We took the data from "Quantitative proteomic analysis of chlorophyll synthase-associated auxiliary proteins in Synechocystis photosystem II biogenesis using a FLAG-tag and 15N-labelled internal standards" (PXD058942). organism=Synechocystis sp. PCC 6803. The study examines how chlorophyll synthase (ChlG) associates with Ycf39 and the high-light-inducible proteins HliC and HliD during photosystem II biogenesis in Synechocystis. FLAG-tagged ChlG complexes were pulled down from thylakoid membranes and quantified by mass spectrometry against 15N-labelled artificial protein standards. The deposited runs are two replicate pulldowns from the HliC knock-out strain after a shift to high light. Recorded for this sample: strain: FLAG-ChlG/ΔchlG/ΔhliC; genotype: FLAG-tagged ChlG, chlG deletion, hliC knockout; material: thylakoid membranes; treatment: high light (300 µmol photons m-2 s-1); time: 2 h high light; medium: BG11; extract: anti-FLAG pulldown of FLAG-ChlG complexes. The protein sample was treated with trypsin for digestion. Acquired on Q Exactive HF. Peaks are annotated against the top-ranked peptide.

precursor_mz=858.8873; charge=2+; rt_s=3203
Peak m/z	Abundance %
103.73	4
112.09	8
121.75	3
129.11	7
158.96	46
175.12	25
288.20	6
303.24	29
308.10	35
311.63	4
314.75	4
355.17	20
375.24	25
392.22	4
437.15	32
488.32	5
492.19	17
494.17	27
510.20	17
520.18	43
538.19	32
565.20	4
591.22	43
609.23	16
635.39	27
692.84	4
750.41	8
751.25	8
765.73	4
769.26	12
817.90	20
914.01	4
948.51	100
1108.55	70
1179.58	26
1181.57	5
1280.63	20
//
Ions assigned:
175.12 y1 +R
288.20 y2 +I
375.24 y3 +S
488.32 y4 +L
635.39 y5 +F
750.41 y6 +D
948.51 y8 +PT
1108.55 y9 +C[Carbamidomethyl]
1179.58 y10 +A
1280.63 y11 +T
308.10 b2 +RC[Trioxidation]
437.15 b3 +E
538.19 b4 +T
609.23 b5 +A
769.26 b6 +C[Carbamidomethyl]
520.18 b4-H2O
591.22 b5-H2O
751.25 b6-H2O
129.11 a1
510.20 a4
112.09 R-NH3 immonium
Top hit: RC[Trioxidation]ETAC[Carbamidomethyl]PTDFLSIR (prob. 0.85)
Modifications: trioxidation on C2 and carbamidomethylation on C6; Mass error: -0.4 ppm; Matched intensity: 74%; Backbone bonds with an ion: 11 of 13; Source protein: Photosystem I iron-sulfur center (psaC, P32422); Organism: Synechocystis sp.; Neutral mass: 1715.760 Da; Stretches of unproven order: R1-C2, P7-T8